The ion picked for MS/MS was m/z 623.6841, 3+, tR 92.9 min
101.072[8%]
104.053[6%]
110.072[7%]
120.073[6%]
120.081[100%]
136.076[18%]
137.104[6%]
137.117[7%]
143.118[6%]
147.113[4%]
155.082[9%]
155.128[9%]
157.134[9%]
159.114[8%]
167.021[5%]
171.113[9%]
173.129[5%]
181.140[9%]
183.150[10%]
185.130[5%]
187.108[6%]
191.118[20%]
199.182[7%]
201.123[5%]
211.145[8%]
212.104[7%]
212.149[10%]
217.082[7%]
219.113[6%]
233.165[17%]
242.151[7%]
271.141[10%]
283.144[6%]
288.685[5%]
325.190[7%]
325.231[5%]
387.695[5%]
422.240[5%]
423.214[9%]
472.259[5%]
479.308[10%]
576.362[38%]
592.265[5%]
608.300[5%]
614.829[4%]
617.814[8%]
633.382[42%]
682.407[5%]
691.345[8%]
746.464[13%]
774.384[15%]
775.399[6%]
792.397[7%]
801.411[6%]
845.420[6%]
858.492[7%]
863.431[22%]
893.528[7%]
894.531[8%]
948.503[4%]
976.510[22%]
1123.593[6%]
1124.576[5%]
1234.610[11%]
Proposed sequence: PPPQGDVTALFLGPPGLGK[+8.0142] [confident]
Calculated monoisotopic mass: 1868.0287 Da
Share of listed intensity explained: 61%
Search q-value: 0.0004
Neutral mass: 1868.030 Da
Residues the ladder does not order: P1-D6, P15-G16
Marked peaks: F immonium (120.08) | y7 (633.38) | y6 (576.36) | b9 (863.43) | b10 (976.51) | b8-H2O (774.38) | y8 (746.46) | y2 (212.15) | y5 (479.31) | int AL-CO (157.13) | y1 (155.13) | int LG (171.11) | int GP (155.08) | y9 iso1 (894.53) | b7 (691.35) | Q immonium (101.07) | int PGLG (325.19) | y9 (893.53) | b8 (792.40) | y1-H2O (137.12) | b9-H2O (845.42) | b11 (1123.59) | int LG-CO (143.12) | int VT-CO (173.13) | int PPGLG (422.24) | int AL (185.13) | b6 (592.27) | y3 (325.23) | y6^2 (288.69) | int VT (201.12)

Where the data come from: Sampled organism(s): Homo sapiens. Conditions of this sample: strain: SNU-1; material: cells; health: stomach cancer; fraction: fraction 7. The digesting enzyme was trypsin. Run on Q Exactive, fragmented with HCD.